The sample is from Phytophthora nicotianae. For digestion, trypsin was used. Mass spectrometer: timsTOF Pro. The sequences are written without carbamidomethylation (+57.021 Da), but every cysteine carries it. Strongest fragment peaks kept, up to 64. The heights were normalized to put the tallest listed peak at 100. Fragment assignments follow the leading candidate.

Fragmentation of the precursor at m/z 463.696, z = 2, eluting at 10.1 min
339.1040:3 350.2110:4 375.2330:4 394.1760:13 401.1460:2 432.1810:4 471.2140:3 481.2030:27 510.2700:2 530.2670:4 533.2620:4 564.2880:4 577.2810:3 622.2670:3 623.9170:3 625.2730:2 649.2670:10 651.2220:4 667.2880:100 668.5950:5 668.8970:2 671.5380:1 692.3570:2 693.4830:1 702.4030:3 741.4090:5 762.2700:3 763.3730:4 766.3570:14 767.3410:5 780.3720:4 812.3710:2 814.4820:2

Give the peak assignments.
y3 +CSK = 394.1760, y4 +S = 481.2030, y5 +W = 667.2880, y6 +V = 766.3570, y5-H2O = 649.2670, b6-H2O = 762.2700

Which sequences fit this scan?
CVWSCSK, high, 98%

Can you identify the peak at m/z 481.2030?
m/z 481.2030: y4, the last 4 residues (SCSK), charge 1+.

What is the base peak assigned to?
That's y5 at m/z 667.2880, in other words the last 5 residues (WSCSK), charge 1+.

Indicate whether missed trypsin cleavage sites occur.
The peptide contains none.

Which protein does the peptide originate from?
Uncharacterized protein (AM587_10004091, A0A0W8DUP0), residues 302 to 308 (shared; other genes: 4).